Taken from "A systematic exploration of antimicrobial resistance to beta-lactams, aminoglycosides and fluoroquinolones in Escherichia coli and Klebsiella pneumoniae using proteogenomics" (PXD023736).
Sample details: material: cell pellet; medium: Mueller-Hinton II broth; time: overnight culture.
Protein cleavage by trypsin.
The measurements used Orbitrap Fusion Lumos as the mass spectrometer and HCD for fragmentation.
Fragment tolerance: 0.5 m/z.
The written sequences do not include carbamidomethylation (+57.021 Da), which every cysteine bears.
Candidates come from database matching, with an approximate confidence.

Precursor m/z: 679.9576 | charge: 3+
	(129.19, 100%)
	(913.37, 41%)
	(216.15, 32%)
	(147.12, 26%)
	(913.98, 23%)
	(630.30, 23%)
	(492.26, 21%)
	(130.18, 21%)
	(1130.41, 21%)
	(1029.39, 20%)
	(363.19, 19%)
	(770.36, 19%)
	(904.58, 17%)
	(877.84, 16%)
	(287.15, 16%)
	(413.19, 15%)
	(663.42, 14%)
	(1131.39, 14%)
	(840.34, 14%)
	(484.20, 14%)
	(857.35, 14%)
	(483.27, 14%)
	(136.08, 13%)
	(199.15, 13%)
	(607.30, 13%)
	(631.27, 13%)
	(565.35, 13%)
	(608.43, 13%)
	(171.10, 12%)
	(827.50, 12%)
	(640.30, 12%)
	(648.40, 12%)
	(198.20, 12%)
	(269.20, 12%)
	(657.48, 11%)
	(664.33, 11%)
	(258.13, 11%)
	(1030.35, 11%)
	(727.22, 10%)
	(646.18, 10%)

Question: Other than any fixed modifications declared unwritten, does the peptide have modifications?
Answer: Yes, this peptide carries oxidation on M6 and oxidation on M8.

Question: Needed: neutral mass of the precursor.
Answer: The calculation (m/z − 1.00728) × 3 returns 2036.851 Da.

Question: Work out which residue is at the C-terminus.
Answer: K (lysine).

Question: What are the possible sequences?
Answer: QSVDAM(ox)LM(ox)TGDSYDCGKK
Certainty: confident
Runners-up: none found

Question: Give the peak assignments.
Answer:
129.19  y1-H2O
136.08  imm(Y)
147.12  y1
199.15  b2-NH3
216.15  b2
287.15  a3
413.19  b4-NH3
483.27  b5-H2O
484.20  b5-NH3
492.26  y4
607.30  y5
630.30  b6-H2O or y11-H2O²⁺
648.40  b6
770.36  y6
840.34  y7-NH3
857.35  y7
1029.39  y9
1030.35  y9 isotope
1130.41  y10
1131.39  y10 isotope

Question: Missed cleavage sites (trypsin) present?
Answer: 1, located after K17.

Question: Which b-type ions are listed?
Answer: b2 and b6.

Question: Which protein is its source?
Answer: UTP--glucose-1-phosphate uridylyltransferase (galF, P0AAB7), residues 249 to 266.